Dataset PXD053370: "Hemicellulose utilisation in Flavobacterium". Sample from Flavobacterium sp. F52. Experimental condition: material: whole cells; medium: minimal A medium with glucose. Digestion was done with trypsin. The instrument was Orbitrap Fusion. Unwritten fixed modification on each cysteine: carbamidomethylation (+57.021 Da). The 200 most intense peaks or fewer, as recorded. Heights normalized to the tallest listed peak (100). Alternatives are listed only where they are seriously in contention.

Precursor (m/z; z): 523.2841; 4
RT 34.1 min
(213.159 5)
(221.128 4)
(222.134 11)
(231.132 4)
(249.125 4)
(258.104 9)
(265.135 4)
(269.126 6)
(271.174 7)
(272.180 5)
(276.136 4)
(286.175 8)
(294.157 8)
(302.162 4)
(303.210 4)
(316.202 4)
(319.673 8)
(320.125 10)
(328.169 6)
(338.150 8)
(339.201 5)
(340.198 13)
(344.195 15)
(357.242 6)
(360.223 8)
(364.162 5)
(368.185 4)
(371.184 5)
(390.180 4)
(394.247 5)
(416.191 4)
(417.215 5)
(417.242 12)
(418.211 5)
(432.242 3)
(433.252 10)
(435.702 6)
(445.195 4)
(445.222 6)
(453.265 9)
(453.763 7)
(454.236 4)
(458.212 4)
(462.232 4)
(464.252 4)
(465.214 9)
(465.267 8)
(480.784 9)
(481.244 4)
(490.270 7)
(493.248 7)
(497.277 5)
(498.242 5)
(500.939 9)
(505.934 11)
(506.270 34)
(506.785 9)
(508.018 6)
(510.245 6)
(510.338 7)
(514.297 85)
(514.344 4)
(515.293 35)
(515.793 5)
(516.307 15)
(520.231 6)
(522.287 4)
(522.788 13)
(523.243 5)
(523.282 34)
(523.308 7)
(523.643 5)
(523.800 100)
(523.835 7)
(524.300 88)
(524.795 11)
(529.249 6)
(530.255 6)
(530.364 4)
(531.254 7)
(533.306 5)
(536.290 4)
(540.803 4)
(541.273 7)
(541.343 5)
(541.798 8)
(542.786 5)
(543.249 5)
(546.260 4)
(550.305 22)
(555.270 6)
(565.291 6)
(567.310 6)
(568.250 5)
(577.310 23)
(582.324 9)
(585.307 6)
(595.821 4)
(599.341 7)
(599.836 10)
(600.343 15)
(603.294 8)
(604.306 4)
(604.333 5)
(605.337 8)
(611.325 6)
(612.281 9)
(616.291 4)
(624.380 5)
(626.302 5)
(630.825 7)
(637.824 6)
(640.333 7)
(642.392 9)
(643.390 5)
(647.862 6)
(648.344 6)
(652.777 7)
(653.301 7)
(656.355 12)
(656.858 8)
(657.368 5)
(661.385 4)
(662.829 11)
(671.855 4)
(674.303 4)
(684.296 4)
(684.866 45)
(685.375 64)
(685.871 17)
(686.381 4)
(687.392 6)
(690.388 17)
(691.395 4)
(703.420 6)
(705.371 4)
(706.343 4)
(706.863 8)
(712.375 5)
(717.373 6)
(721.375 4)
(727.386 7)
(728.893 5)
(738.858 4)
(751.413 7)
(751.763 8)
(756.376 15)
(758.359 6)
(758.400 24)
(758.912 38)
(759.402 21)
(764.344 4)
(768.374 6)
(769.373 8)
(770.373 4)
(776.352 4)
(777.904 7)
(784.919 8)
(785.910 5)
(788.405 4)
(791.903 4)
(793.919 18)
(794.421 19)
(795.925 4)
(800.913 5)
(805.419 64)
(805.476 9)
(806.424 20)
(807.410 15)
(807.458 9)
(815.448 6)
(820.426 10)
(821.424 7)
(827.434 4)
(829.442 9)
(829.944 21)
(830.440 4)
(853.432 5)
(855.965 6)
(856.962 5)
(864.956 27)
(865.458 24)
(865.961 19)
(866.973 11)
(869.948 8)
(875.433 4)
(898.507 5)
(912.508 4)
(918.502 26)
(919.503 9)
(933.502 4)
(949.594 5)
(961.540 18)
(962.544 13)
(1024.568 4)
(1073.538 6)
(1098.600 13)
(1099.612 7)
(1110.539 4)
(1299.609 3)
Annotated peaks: 360.223 is y3 | 417.242 is y4 | 514.297 is y5 | 642.392 is y6 | 961.540 is y9 | 1098.600 is y10 | 599.341 is y11++ | 656.355 is y12++ | 684.866 is y13++ | 758.400 is y14++ | 505.934 is y14+++ | 793.919 is y15++ | 829.442 is y16++ | 864.956 is y17++ | 648.344 is y19+++ | 249.125 is b2 | 433.252 is b4 | 565.291 is b11++ | 497.277 is y5-NH3 | 344.195 is b3-H2O | 875.433 is b9-H2O | 221.128 is a2 | 523.282 is precursor++++ | 286.175 is internal TIA | 643.390 is y6 13C | 656.858 is y12++ 13C | 794.421 is y15++ 13C | 865.458 is y17++ 13C | 865.961 is y17++ 13C2 | 962.544 is y9 13C | 1099.612 is y10 13C
Best match: FTIAAAFGNVHGVYKPGNVK
ID confidence: 0.99
Mass error: -1.7 ppm | Intensity explained: 24% | Bonds covered: 15 of 19 | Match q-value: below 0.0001 | Neutral mass: 2089.107 Da
Apparently also in the isolation window: KIDLASLMR/2 at m/z 523.80, with 506.270 is y4 | 577.310 is y5 | 690.388 is y6 | 805.419 is y7 | 918.502 is y8